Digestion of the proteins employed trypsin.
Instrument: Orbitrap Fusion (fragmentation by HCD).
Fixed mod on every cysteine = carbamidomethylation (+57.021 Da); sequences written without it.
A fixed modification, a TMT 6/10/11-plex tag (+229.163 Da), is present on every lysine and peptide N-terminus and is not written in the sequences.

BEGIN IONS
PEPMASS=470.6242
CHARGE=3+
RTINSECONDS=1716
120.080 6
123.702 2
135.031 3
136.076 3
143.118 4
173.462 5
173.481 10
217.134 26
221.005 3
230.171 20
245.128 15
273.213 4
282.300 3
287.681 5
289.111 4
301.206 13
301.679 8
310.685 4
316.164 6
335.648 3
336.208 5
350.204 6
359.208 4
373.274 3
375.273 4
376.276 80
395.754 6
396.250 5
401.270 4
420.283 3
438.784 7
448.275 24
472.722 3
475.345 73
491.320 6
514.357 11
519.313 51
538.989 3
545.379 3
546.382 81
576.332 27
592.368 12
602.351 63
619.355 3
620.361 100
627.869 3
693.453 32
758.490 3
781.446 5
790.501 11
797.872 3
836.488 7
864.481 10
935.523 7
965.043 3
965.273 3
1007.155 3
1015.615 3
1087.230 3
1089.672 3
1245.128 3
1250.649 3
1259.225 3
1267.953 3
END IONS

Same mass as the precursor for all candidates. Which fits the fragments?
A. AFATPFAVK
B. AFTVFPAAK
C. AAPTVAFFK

The peptide is AFATPFAVK (A). Matched b and y ion counts: 12 for A, 3 for B and 2 for C.

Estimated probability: 0.99
Fragment assignments: y(1) at 376.28, y(2) at 475.35, y(3) at 546.38, y(4) at 693.45, y(5) at 790.50, y(5)++ at 395.75, b(1) at 301.21, b(2) at 448.28, b(3) at 519.31, b(4) at 620.36, b(6) at 864.48, b(7) at 935.52, b(4)-H2O at 602.35, a(1) at 273.21, a(2) at 420.28, a(3) at 491.32, a(4) at 592.37, a(6) at 836.49, int. PF-CO at 217.13, int. PF at 245.13, int. PFA at 316.16, Imm-F at 120.08, whole tag at 230.17